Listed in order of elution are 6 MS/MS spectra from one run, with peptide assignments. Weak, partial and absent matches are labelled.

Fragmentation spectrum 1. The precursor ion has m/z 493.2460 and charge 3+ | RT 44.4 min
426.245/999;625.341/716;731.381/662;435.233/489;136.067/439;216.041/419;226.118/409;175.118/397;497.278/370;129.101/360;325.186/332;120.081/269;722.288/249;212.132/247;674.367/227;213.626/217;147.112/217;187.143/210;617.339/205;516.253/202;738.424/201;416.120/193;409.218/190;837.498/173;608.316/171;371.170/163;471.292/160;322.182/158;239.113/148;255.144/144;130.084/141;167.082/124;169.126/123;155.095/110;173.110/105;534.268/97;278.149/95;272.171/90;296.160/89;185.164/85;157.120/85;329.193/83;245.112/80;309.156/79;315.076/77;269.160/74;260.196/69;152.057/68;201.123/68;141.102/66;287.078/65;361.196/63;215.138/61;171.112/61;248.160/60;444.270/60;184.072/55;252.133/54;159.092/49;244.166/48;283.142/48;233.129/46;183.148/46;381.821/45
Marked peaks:
y1 175.118
y2 272.171
y3 329.193
y4 426.245
y4^2 213.626
y5 497.278
y6 625.341
y7 738.424
y8 837.498
b3 416.120
y2-NH3 255.144
y4-NH3 409.218
y6-NH3 608.316
b6-H2O 722.288
internal APG 226.118
internal PGP 252.133
internal PQV 325.186
Rank 1: YAT(ph)PQVIQAPGPR (0.75); Y(ph)ATPQVIQAPGPR (0.20)

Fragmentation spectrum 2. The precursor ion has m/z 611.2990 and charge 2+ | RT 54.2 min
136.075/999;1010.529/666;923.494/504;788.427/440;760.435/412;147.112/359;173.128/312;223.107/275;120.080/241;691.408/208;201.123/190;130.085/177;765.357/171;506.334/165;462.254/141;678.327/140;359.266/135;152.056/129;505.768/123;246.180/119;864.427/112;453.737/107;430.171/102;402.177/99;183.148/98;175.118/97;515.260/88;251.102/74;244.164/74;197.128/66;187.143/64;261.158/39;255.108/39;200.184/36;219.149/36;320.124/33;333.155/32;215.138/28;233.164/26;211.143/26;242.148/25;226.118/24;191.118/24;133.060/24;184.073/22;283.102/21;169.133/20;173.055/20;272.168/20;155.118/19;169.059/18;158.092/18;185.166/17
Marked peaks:
y1 147.112
y2 246.180
y3 359.266
y4 506.334
y6 691.408
b2 201.123
y1-NH3 130.085
y7-H3PO4 760.435
y8-H3PO4 923.494
y8-H3PO4^2 462.254
y9-H3PO4 1010.529
y9-H3PO4^2 505.768
b7-H3PO4 765.357
a2 173.128
internal SY-CO 223.107
internal FL-CO 233.164
internal SY 251.102
internal FL 261.158
internal GQF 333.155
immonium F 120.080
immonium Y 136.075
Rank 1: ISYS(ph)GQFLVK (0.99)

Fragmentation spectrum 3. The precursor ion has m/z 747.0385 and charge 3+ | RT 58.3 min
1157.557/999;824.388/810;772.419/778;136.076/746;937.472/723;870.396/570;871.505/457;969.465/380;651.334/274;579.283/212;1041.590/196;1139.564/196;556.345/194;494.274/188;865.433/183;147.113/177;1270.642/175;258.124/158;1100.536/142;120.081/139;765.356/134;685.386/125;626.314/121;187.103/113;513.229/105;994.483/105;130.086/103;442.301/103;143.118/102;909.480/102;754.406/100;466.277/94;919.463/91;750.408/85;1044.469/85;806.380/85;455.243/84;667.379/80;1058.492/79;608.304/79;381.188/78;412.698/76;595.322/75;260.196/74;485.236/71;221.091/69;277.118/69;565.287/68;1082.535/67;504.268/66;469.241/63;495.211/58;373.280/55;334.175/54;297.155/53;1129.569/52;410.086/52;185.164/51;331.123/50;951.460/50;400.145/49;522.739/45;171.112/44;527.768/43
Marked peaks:
y1 147.113
y2 260.196
y3 373.280
y7 870.396
y8 969.465
y8^2 485.236
y10 1139.564
b4 381.188
b5 494.274
b6 595.322
b9 824.388
b9^2 412.698
b10 937.472
b10^2 469.241
b11 1100.536
b12 1157.557
b12^2 579.283
b13 1270.642
y1-NH3 130.086
y4-H3PO4 442.301
y5-H3PO4 556.345
y6-H3PO4 685.386
y6-H2O 765.356
y7-H3PO4 772.419
y8-H2O 951.460
y10-H3PO4 1041.590
b9-H2O 806.380
b10-H2O 919.463
a5 466.277
a10 909.480
a12 1129.569
internal GI-CO 143.118
internal GI 171.112
internal YG 221.091
internal SEN 331.123
internal IYG 334.175
immonium Y 136.076
Rank 1: VGSHITGGDIYGIVSENS(ph)LIK (0.99)

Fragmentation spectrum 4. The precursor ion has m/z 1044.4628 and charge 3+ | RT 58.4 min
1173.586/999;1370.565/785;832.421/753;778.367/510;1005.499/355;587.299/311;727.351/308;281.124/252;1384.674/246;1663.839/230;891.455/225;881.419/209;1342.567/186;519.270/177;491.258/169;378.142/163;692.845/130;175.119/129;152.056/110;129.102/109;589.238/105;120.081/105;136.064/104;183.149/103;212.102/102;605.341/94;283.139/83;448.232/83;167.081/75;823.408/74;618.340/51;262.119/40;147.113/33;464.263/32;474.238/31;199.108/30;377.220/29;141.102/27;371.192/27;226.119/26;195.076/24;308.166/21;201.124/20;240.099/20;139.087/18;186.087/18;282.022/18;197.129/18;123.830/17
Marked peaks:
y1 175.119
y3 448.232
y4 519.270
y5 618.340
y6 778.367
y7 891.455
y8 1005.499
y10 1173.586
y10^2 587.299
y12 1384.674
y12^2 692.845
y15^2 881.419
b6 605.341
b12 1370.565
b24^2 1342.567
y13-H3PO4^2 727.351
y15-H3PO4 1663.839
y15-H3PO4^2 832.421
b2-H2O 167.081
internal AN 186.087
internal VP 197.129
internal PN 212.102
internal NPA 283.139
internal PIS(ph) 378.142
internal PIS(ph)PN 589.238
Rank 1: SPGHILC(cam)C(cam)EC(cam)GVPIS(ph)PNPANIC(cam)VAC(cam)LR (0.90)

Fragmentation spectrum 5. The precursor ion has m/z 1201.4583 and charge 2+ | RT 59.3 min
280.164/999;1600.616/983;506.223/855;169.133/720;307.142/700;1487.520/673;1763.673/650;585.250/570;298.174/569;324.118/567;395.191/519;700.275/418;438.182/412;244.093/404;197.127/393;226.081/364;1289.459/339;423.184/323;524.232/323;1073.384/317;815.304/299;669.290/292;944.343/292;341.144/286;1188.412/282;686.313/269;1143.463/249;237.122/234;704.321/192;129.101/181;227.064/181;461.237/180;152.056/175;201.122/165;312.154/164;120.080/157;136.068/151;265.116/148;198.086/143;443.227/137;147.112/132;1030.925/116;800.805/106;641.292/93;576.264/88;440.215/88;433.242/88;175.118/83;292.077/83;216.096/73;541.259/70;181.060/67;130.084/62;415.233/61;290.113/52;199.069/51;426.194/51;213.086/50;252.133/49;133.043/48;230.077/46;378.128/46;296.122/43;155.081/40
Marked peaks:
y1 147.112
y2 307.142
y3 438.182
y4 585.250
y5 700.275
y6 815.304
y7 944.343
y8 1073.384
y9 1188.412
y10 1289.459
b2 244.093
b3 341.144
b4 440.215
b5 541.259
b6 704.321
y1-H2O 129.101
y1-NH3 130.084
y2-NH3 290.113
y12-H3PO4 1487.520
y13-H3PO4 1600.616
y13-H3PO4^2 800.805
y14-H3PO4 1763.673
y17-H3PO4^2 1030.925
b2-H2O 226.081
b2-NH3 227.064
b3-NH3 324.118
b4-NH3 423.184
b5-NH3 524.232
b6-H2O 686.313
a2 216.096
internal PV-CO 169.133
internal PV 197.127
internal VT 201.122
internal DP 213.086
internal TY-CO 237.122
internal TY 265.116
internal PVT-H2O 280.164
internal MC(cam) 292.077
internal PVT 298.174
internal DPV 312.154
internal DDF 378.128
internal PVTY 461.237
immonium F 120.080
immonium C(cam) 133.043
Rank 1: QDPVTYIS(ph)ETDEEDDFMC(cam)K (0.98)

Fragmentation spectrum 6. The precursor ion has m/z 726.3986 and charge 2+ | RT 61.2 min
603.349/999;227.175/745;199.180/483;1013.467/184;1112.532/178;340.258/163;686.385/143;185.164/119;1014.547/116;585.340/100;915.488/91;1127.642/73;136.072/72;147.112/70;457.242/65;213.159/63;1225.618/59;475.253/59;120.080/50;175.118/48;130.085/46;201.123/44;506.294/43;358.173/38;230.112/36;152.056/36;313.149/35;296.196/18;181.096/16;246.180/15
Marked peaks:
y1 147.112
y2 246.180
y4 506.294
y5 603.349
y8 1013.467
y9 1112.532
y10 1225.618
b2 227.175
b3 340.258
y1-NH3 130.085
y6-H3PO4 686.385
y8-H3PO4 915.488
y10-H3PO4 1127.642
a2 199.180
internal IV-CO 185.164
internal VT 201.123
internal IV 213.159
internal TQ 230.112
internal PPY 358.173
internal PPYV 457.242
Rank 1: ILIVTQT(ph)PPYVK (0.95)

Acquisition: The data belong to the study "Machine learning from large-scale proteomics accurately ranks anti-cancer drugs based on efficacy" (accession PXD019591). Organism: Homo sapiens. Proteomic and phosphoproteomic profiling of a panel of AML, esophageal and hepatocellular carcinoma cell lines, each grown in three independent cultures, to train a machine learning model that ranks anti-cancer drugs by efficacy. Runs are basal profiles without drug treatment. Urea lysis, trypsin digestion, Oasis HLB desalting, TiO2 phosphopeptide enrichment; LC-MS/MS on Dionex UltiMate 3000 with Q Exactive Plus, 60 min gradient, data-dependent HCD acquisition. The sample: material: cancer cell line. Peptides were generated by digestion with trypsin. The spectra were recorded on Q Exactive Plus.